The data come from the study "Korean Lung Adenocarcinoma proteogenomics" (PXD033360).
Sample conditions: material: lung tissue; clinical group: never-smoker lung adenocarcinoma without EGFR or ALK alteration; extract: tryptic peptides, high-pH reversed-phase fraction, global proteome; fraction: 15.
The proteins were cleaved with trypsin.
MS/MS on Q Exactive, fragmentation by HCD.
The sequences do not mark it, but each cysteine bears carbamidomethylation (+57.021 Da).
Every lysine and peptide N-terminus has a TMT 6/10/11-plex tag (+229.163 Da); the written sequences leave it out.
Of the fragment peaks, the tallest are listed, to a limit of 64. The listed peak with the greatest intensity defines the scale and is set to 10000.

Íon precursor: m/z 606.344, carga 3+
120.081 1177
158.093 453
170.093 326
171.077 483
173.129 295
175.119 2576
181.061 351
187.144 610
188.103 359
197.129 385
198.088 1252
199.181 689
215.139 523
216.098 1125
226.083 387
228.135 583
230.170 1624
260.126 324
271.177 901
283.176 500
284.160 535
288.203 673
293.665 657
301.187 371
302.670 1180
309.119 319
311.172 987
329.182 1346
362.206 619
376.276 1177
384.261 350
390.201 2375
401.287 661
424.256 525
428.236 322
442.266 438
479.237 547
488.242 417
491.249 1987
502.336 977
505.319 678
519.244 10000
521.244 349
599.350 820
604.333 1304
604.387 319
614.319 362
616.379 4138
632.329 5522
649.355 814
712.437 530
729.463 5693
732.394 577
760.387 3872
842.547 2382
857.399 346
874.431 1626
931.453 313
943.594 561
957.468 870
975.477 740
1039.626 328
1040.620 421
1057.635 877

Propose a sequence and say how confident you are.
CEIQNTLINTLIR - firm, 99%

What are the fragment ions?
y1-NH3 158.09 | y1 175.12 | TL-CO internal 187.14 | NT-CO internal 188.10 | TL-H2O internal 197.13 | NT-H2O internal 198.09 | TL internal 215.14 | NT internal 216.10 | IN internal 228.14 | cleaved tag 230.17 | y2-NH3 271.18 | y2 288.20 | NTL-H2O internal 311.17 | NTL internal 329.18 | a1 362.21 | y3-NH3 384.26 | b1 390.20 | y3 401.29 | NTLI internal 442.27 | a2 491.25 | y4 502.34 | b2 519.24 | y5-NH3 599.35 | a3 604.33 | b3-H2O 614.32 | y5 616.38 | b3 632.33 | y6-NH3 712.44 | y6 729.46 | a4 732.39 | b4 760.39 | y7 842.55 | b5-NH3 857.40 | b5 874.43 | y8 943.59 | b6-H2O 957.47 | b6 975.48 | y9-H2O 1039.63 | y9-NH3 1040.62 | y9 1057.64

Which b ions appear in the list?
b1, b2, b3, b4, b5 and b6.

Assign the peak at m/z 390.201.
m/z: 390.201 | Ion: b1 | Description: the first residue (C), charge 1+

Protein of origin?
Short/branched chain specific acyl-CoA dehydrogenase, mitochondrial (ACADSB, P45954), residues 139 to 151.